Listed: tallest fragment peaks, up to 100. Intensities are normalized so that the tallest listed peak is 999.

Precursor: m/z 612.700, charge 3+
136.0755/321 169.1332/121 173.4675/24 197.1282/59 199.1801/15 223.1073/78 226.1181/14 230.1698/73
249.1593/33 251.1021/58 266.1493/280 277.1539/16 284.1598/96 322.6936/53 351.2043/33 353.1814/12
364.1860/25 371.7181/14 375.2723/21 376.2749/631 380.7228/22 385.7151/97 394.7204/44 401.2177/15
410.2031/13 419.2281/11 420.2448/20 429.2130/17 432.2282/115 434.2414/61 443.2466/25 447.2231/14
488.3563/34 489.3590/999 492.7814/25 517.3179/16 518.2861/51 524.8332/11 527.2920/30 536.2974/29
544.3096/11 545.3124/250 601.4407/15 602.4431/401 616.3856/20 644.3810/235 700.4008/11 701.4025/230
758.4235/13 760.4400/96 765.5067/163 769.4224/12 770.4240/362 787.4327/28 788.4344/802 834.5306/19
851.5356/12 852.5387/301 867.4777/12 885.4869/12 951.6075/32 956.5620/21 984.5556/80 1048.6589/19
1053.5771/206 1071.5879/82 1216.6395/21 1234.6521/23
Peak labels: {"y2": 489.3590, "b6": 788.4344, "y1": 376.2749, "y3": 602.4431, "b6-H2O": 770.4240, "immonium Y": 136.0755, "y5": 852.5387, "int(SPV-H2O)": 266.1493, "b3": 545.3124, "b4": 644.3810, "b5": 701.4025, "b9-H2O": 1053.5771, "y4": 765.5067, "int(PV-CO)": 169.1332, "b2": 432.2282, "int(SPV)": 284.1598, "a6": 760.4400, "b9": 1071.5879, "b8": 984.5556, "int(SY-CO)": 223.1073, "cleaved tag": 230.1698, "int(PV)": 197.1282, "int(SY)": 251.1021, "int(YL-CO)": 249.1593, "y6": 951.6075, "int(SYL)": 364.1860, "b10": 1234.6521, "a8": 956.5620, "b10-H2O": 1216.6395, "a4": 616.3856, "y7": 1048.6589, "y5-H2O": 834.5306, "int(YL)": 277.1539, "a3": 517.3179, "int(PVSY)": 447.2231, "b7-H2O": 867.4777, "b7": 885.4869, "y7(2+)": 524.8332}
Sequence: (+229.16)-SDIVGSPVSYLLK(+229.16)
Match probability: 99%
Molecular formula: C79[13C]8H144N16[15N]2O24; Explained intensity: 89%; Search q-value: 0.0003; Protein match: C-1-tetrahydrofolate synthase, cytoplasmic (CTHT_0045900, G0S9H4); Residues: 305-317; Protein's organism: Chaetomium thermophilum; Observed mass: 1835.078 Da; Order taken from the database: S1-D2

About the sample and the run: Source organism: Thermochaetoides thermophila. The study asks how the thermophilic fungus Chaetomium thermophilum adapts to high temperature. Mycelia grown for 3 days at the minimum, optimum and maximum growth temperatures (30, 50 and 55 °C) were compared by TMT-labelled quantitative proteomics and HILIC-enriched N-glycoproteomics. Conditions of this sample: strain: CGMCC 3.17990; material: mycelium; medium: CCM medium; time: 3 days growth; temperature: 30, 50 and 55 °C mixed in one TMT set; fraction: 1. Protease for the digest: trypsin. Instrument: Q Exactive Plus (fragmentation by HCD).